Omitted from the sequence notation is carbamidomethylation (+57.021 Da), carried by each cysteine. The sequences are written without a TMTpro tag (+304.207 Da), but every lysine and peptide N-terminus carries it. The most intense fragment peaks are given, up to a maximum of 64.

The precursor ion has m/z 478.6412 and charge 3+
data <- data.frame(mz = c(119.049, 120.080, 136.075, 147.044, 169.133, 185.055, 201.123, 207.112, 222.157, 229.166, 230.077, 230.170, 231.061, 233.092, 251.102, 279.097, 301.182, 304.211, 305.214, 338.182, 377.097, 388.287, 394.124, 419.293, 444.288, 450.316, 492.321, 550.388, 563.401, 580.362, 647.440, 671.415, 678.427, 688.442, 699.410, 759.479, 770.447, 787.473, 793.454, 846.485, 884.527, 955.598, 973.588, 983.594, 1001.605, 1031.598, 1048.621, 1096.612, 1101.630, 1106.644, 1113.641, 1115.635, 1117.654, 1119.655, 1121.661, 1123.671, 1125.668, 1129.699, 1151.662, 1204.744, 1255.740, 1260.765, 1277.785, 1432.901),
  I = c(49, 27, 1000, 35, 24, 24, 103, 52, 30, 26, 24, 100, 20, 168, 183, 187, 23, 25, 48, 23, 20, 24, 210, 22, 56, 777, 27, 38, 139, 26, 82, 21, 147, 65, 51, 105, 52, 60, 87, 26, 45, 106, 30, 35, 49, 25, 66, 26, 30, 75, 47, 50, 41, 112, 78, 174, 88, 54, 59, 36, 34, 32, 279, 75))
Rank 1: RPSAAPVK
Assignment confidence: good
Modifications: only the fixed ones | Calculated mass: 1432.9011 Da | Explained intensity: 11% | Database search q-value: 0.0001 | Source protein: Cytoskeleton-associated protein 5 (Ckap5, A2AGT5) | Species: Mus musculus
Peak labels: cleaved tag (305.214) | y2 (550.388) | y3 (647.440) | b4-NH3 (699.410) | a5 (759.479) | b5-NH3 (770.447) | b5 (787.473) | b6 (884.527) | a7 (955.598) | b7 (983.594)

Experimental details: Sample: Mus musculus. Sample details: material: chondrocytes; extract: total protein (unenriched); fraction: 10. For digestion, trypsin was used. Spectrometer: Orbitrap Fusion Lumos.